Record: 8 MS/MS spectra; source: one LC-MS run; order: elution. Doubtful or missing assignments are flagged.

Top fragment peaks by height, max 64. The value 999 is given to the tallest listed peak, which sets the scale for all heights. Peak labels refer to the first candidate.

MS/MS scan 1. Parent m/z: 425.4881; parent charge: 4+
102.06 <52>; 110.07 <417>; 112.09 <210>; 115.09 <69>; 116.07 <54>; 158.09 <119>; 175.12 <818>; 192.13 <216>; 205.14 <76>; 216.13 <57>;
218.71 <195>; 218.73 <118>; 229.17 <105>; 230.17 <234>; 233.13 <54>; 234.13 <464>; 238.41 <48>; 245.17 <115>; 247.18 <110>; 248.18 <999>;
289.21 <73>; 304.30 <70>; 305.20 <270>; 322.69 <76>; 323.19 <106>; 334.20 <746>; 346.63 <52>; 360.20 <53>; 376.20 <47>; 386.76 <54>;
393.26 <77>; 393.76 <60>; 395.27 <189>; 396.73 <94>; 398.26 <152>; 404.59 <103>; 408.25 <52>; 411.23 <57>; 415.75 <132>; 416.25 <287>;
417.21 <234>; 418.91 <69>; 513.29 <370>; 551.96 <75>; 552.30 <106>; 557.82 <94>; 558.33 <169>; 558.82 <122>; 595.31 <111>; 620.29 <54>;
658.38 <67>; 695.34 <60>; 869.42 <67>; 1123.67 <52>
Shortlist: unassigned

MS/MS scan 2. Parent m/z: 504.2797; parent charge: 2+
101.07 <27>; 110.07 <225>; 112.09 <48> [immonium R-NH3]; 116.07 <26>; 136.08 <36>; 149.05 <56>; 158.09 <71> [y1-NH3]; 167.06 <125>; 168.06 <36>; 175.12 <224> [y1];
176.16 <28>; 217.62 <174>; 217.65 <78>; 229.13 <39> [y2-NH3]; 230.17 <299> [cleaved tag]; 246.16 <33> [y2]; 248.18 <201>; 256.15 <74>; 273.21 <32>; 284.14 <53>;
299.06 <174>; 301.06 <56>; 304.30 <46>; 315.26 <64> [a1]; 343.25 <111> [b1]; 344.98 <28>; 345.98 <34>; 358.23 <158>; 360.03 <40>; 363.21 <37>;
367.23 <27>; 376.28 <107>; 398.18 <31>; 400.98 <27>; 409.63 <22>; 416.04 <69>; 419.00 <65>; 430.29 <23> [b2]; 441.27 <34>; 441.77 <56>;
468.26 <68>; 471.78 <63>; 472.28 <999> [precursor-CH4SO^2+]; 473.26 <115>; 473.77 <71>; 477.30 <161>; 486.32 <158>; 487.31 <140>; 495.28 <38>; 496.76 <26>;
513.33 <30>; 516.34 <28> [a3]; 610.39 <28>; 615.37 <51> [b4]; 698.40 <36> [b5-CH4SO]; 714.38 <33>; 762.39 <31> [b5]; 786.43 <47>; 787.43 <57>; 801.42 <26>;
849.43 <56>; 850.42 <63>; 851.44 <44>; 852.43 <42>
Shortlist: {"[+229.1629]-LSNAM[+15.9949]AR": "fair, 70%"}

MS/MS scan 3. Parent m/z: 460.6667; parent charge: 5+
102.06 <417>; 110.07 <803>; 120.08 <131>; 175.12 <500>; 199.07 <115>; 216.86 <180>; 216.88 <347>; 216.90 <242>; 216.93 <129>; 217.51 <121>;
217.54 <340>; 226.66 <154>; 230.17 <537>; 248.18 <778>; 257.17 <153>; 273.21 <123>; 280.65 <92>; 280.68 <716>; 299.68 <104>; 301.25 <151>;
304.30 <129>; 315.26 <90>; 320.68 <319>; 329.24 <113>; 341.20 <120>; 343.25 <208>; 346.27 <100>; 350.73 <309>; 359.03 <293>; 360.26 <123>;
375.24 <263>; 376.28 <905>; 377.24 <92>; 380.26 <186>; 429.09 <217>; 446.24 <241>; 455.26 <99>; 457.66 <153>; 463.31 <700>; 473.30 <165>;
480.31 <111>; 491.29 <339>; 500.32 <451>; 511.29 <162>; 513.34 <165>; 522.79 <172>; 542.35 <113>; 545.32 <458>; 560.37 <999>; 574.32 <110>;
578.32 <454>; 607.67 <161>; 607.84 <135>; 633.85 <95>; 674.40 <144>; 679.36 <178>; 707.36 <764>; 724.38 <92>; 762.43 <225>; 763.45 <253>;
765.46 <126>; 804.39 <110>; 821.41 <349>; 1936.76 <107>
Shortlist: no reliable match

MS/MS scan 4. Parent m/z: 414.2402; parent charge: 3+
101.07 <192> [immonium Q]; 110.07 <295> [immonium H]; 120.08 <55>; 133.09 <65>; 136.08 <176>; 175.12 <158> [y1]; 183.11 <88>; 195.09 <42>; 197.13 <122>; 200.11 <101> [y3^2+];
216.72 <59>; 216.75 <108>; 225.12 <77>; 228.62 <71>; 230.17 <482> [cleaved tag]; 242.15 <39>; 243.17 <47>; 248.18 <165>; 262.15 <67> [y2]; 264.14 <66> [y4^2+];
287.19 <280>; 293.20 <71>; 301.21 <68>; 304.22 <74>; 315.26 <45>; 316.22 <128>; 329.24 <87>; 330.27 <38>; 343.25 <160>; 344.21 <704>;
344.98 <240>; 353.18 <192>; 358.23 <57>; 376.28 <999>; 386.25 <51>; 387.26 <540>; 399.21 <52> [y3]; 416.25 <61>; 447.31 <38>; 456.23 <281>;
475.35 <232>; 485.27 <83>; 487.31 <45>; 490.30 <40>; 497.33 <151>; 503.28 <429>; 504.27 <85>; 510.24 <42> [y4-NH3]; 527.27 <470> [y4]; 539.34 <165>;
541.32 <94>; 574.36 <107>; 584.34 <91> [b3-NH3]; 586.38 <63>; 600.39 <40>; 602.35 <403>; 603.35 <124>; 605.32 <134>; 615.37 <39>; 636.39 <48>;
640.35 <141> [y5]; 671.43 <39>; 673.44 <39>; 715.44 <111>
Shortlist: {"[+229.1629]-RTNLQHSR": "fair, 70%"}

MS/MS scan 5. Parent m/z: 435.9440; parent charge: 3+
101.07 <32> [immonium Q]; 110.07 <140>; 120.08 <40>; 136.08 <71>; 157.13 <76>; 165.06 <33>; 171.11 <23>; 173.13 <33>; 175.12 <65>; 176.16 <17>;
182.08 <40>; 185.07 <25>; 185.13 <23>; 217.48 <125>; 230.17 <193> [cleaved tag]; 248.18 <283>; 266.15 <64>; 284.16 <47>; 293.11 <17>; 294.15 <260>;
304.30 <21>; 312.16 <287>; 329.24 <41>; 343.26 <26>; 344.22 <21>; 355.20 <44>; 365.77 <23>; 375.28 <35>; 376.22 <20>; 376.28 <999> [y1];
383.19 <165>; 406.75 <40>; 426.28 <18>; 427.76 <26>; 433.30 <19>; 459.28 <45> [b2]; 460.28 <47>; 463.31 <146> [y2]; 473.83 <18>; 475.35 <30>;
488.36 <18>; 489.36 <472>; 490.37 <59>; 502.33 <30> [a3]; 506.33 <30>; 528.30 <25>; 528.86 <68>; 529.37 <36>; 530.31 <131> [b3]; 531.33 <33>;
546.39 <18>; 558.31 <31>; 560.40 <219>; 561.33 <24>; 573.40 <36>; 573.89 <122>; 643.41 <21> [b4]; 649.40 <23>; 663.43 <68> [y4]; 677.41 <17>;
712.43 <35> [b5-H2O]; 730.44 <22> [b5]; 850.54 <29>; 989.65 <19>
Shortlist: {"[+229.1629]-TQAISISK[+229.1629]": "fair, 80%"}

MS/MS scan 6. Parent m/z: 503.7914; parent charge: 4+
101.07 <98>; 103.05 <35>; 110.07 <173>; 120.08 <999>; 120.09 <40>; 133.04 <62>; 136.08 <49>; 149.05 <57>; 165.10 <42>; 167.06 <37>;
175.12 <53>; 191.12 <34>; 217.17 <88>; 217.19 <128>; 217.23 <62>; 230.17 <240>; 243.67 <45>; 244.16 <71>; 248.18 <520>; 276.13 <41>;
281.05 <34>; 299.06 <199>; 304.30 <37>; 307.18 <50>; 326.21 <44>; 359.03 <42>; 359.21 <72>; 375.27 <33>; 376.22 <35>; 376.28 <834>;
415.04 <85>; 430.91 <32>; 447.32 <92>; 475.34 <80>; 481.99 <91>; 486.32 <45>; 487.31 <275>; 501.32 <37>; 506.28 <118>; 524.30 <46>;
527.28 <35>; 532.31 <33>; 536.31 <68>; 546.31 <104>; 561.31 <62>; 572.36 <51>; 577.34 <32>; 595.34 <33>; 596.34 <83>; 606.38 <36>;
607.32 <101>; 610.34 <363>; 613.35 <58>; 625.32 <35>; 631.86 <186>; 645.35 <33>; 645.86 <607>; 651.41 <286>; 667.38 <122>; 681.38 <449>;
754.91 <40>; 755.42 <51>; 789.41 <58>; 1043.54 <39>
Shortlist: no confident match

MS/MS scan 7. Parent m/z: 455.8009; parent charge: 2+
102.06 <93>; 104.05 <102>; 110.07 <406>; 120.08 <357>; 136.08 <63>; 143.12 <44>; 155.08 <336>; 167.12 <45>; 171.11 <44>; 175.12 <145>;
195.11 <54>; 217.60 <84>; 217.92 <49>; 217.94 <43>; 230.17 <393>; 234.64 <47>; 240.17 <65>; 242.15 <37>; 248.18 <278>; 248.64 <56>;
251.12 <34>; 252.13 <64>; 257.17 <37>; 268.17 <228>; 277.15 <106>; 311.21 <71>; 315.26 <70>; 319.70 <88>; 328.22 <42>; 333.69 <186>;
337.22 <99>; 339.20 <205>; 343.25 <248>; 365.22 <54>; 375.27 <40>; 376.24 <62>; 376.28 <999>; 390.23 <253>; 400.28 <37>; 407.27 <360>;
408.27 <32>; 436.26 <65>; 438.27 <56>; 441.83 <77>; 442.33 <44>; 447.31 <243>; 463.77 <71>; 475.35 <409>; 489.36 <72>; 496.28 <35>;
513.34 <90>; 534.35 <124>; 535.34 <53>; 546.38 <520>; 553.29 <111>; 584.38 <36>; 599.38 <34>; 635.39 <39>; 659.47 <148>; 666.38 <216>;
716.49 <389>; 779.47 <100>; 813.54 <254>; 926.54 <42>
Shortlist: unassigned
Several fragments fit a peptide of similar m/z: [+229.1629]-EHGLIFMETSAK[+229.1629]/4 at m/z 456.01, with y1 = 376.28; y2 = 447.31; b2 = 496.28; y3 = 534.35; b3 = 553.29; y4 = 635.39; b4 = 666.38; b5 = 779.47; b6 = 926.54

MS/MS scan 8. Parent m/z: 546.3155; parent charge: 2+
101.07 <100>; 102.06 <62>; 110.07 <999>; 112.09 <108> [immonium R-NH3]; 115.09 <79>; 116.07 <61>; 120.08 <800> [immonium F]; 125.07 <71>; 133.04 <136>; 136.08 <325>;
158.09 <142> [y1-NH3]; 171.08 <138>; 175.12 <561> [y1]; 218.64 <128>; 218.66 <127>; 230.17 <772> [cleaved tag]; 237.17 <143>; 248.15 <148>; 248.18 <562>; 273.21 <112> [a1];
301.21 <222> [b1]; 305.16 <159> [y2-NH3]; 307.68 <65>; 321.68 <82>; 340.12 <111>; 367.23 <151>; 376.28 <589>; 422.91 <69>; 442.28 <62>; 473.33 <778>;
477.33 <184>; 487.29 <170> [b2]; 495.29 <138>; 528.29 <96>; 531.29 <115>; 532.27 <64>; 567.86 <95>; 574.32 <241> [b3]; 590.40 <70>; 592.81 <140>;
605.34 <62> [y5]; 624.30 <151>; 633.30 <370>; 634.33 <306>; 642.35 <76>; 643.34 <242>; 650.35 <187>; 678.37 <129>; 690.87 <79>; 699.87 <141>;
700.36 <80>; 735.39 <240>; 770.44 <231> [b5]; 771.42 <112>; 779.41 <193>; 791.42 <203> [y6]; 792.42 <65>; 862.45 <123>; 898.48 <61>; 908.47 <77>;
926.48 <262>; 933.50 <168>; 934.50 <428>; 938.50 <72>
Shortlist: {"[+229.1629]-AWSPVFR": "tentative, 55%"}

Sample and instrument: Sample organism: Rattus norvegicus. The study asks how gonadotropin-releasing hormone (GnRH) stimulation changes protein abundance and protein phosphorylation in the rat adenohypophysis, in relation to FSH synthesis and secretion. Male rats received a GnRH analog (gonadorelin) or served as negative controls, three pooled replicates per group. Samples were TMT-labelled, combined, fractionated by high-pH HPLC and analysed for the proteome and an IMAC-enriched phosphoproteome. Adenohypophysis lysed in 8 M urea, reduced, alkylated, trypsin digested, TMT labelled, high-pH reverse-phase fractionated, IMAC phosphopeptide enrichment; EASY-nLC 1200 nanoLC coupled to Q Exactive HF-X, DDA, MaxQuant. Experimental condition: material: adenohypophysis; multiplexed conditions: negative control and GnRH (gonadorelin) treated. For digestion, trypsin was used. Fragmentation technique: HCD.